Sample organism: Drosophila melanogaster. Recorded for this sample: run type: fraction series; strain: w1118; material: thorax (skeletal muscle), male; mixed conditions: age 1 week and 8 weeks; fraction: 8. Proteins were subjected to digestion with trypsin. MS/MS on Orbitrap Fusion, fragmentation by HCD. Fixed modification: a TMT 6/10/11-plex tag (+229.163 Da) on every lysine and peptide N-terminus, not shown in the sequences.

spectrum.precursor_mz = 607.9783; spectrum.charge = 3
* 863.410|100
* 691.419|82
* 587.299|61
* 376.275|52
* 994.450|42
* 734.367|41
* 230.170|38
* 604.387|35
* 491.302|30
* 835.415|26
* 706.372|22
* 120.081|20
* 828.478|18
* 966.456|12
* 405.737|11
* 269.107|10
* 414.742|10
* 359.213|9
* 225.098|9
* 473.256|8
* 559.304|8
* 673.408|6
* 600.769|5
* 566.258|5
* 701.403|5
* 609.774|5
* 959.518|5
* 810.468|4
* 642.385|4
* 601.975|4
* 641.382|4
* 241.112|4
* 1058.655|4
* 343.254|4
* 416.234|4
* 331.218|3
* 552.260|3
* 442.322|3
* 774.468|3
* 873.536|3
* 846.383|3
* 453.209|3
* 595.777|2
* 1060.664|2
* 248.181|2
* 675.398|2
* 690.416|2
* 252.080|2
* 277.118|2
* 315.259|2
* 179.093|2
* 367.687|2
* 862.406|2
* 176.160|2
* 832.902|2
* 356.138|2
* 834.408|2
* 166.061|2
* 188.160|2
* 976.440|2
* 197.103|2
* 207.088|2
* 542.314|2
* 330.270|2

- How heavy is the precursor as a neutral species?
  Mass (neutral) 1820.913 Da, computed as (m/z − 1.00728) × 3.

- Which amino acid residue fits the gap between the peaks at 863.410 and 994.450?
  Here the gap is 131.040, a match for methionine (M) with its residue mass of 131.040.

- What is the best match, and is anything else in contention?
  EGGNFEMHSLDK, almost certain

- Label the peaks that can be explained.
  - 376.275: y_1
- 491.302: y_2
- 604.387: y_3
- 691.419: y_4
- 828.478: y_5
- 414.742: y_5^2+
- 959.518: y_6
- 359.213: b_1
- 416.234: b_2
- 473.256: b_3
- 587.299: b_4
- 734.367: b_5
- 863.410: b_6
- 994.450: b_7
- 566.258: b_8^2+
- 609.774: b_9^2+
- 673.408: y_4-H2O
- 810.468: y_5-H2O
- 405.737: y_5-H2O^2+
- 846.383: b_6-NH3
- 976.440: b_7-H2O
- 600.769: b_9-H2O^2+
- 331.218: a_1
- 559.304: a_4
- 706.372: a_5
- 835.415: a_6
- 966.456: a_7
- 601.975: prec-H2O^3+
- 197.103: internal-HS-CO
- 207.088: internal-HS-H2O
- 225.098: internal-HS
- 241.112: internal-MH-CO
- 269.107: internal-MH
- 277.118: internal-FE
- 356.138: internal-MHS
- 453.209: internal-HSLD
- 120.081: immonium F
- 230.170: cleaved tag

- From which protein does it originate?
  Nuclear pore complex protein Nup214 (Nup214, Q9W1X4), residues 168 to 179.

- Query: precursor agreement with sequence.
  Error -0.1 ppm vs. calculated m/z 607.9784.